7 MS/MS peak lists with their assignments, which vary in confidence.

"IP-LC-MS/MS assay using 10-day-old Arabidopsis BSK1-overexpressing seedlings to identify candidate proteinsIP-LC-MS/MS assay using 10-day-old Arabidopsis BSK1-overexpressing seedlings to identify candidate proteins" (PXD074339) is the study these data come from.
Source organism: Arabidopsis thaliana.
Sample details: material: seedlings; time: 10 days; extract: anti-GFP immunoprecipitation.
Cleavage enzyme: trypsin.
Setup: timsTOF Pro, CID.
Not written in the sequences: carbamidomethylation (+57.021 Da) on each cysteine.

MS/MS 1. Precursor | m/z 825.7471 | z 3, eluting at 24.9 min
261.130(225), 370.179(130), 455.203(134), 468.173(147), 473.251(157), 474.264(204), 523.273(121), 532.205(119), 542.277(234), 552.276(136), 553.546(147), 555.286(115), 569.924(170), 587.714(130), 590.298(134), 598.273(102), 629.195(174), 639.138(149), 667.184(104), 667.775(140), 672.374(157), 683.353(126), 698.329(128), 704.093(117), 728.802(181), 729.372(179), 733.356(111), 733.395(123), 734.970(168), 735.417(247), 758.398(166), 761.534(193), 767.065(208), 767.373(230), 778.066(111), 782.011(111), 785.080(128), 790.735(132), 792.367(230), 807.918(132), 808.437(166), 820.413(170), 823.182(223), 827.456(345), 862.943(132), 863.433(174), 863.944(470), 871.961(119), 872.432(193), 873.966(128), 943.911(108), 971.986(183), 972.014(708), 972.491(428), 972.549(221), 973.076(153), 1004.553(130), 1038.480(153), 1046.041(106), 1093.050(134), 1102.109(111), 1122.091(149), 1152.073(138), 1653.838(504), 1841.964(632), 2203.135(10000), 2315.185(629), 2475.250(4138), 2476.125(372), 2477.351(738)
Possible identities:
1. SGQPYTVQTNVFAHGKGDREQR (good, 90%)
Monoisotopic mass: 2474.2051 Da; Precursor error: +5.8 ppm; Bonds covered: 7 of 21
Peak annotations:
  370.179 b(4)
  473.251 y(8)^2
  733.356 b(7)
  807.918 y(14)^2
  862.943 y(15)-H2O^2
  863.433 y(15)-NH3^2
  871.961 y(15)^2
  971.986 y(17)^2
  1093.050 y(19)-H2O^2
  1841.964 y(16)
  2203.135 y(19)
  2475.250 precursor

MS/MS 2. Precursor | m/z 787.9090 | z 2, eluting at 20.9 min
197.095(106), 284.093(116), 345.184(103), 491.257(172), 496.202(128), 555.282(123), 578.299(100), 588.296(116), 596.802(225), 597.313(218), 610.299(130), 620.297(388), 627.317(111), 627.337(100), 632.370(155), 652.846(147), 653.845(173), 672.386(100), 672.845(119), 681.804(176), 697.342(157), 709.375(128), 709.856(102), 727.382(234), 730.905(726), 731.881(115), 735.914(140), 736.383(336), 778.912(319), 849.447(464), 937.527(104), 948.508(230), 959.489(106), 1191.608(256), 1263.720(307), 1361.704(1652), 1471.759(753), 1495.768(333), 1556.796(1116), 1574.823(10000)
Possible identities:
1. NVGLNEVTKEQSEK (good, 90%)
Monoisotopic mass: 1573.7948 Da; Precursor error: +5.5 ppm; Bonds covered: 7 of 13
Peak annotations:
  197.095 b(2)-NH3
  345.184 y(3)-H2O
  491.257 y(4)
  620.297 y(5)
  627.317 b(6)
  652.846 y(11)^2
  672.845 y(12)-NH3^2
  778.912 precursor-H2O^2
  849.447 y(7)
  937.527 b(9)-H2O
  948.508 y(8)
  1191.608 y(10)
  1361.704 y(12)
  1574.823 precursor

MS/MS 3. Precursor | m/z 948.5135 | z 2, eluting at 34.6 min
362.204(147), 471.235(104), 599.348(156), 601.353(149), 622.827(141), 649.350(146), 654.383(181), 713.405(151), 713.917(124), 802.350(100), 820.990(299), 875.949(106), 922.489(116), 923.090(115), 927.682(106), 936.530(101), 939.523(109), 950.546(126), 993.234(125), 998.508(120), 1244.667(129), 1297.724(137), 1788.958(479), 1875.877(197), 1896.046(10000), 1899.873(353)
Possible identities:
1. LLEDKPGQQSAIAGLEAR (tentative, 60%)
2. another sequence or form (tentative, 40%)
Peak annotations:
  599.348 b(5)
  649.350 y(13)^2
  713.405 y(14)^2
  939.523 precursor-H2O^2
  998.508 y(10)-NH3

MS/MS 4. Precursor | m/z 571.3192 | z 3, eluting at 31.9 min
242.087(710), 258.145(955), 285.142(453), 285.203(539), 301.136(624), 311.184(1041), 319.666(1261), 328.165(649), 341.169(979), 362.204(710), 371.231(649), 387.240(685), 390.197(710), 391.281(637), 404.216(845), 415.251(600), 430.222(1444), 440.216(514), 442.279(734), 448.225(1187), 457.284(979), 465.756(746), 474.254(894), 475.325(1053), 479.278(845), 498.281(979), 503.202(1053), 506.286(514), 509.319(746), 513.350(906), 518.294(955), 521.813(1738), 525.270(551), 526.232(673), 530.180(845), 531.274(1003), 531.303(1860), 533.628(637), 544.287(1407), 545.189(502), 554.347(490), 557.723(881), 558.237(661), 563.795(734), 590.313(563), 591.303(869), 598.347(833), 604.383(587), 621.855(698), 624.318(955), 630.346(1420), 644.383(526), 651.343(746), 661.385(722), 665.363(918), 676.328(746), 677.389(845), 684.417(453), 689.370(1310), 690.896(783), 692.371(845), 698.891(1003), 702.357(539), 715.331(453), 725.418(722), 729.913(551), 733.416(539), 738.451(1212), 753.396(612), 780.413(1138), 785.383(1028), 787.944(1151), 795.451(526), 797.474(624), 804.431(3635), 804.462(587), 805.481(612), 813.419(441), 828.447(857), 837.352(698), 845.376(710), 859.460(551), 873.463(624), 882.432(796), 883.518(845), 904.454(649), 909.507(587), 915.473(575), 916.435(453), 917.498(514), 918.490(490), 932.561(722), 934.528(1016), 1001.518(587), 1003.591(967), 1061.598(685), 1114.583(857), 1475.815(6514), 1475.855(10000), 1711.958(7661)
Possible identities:
1. HVPGFIEKAEELKSK (firm, 98%)
Monoisotopic mass: 1710.9305 Da; Precursor error: +3.1 ppm; Bonds covered: 8 of 14
Peak annotations:
  475.325 y(4)
  531.303 y(9)^2
  661.385 y(11)^2
  729.913 y(13)-NH3^2
  733.416 y(6)
  780.413 b(7)
  787.944 y(14)^2
  804.431 y(7)
  932.561 y(8)
  1061.598 y(9)
  1475.815 y(13)
  1711.958 precursor

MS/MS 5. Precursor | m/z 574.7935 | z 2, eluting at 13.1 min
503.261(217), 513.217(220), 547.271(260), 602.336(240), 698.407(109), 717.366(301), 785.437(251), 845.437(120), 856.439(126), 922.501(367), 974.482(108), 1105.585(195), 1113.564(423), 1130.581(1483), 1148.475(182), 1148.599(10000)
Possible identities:
1. QFRDVAQER (good, 90%)
Monoisotopic mass: 1147.5734 Da; Precursor error: -0.8 ppm; Bonds covered: 5 of 8
Peak annotations:
  503.261 y(4)
  547.271 b(4)
  602.336 y(5)
  717.366 b(6)
  845.437 b(7)
  856.439 y(7)-NH3
  974.482 b(8)
  1148.599 precursor

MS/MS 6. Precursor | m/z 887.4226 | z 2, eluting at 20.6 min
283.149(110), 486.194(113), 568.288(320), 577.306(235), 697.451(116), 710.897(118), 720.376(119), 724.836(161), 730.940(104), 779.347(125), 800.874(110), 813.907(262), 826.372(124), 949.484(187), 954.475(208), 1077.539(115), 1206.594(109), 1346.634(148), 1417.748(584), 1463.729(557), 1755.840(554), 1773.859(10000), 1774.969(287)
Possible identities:
1. FYKEEEKNEPDFAK (good, 90%)
Monoisotopic mass: 1772.8257 Da; Precursor error: +2.8 ppm; Bonds covered: 7 of 13
Peak annotations:
  283.149 a(2)
  568.288 b(4)
  577.306 y(5)
  813.907 y(13)^2
  826.372 b(6)
  954.475 b(7)
  1077.539 y(9)
  1206.594 y(10)
  1463.729 y(12)
  1773.859 precursor

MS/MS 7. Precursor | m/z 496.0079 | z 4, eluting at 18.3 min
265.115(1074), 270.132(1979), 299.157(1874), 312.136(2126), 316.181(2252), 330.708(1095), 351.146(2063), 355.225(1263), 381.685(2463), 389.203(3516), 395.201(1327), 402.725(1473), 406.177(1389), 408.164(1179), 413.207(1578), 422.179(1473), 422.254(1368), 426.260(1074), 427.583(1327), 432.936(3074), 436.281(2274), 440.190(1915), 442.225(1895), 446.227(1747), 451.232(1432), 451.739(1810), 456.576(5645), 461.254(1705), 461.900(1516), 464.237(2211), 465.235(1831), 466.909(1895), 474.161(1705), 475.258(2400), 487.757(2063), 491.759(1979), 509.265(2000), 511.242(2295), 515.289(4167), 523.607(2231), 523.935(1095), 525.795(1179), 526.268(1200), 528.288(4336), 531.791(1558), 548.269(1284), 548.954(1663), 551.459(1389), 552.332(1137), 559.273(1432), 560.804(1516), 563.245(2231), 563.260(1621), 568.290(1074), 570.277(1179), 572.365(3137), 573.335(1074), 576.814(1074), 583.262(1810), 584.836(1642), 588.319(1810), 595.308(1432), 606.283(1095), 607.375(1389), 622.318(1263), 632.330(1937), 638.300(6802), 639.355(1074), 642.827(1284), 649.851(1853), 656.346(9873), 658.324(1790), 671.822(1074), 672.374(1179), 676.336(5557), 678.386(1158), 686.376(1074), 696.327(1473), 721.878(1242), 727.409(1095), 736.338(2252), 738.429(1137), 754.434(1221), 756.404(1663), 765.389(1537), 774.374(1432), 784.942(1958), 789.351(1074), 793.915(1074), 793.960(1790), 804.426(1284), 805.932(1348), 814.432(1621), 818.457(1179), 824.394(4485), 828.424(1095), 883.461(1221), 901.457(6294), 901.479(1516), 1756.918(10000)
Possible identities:
1. SHLGNEWKKPFAGSSHAK (good, 90%)
Monoisotopic mass: 1979.9966 Da; Precursor error: +3.0 ppm; Bonds covered: 6 of 17; Protein: Small ribosomal subunit protein uS12y (RPS23B, P49201); Position in protein: 30-47
Peak annotations:
  395.201 b(4)
  442.225 b(11)^3
  451.232 y(9)^2
  491.759 precursor-NH3^4
  515.289 y(10)^2
  531.791 b(9)-H2O^2
  568.290 y(6)-H2O
  638.300 b(6)
  672.374 y(12)^2
  793.915 y(14)^2
  883.461 y(9)-H2O
  901.457 y(9)
  1756.918 y(16)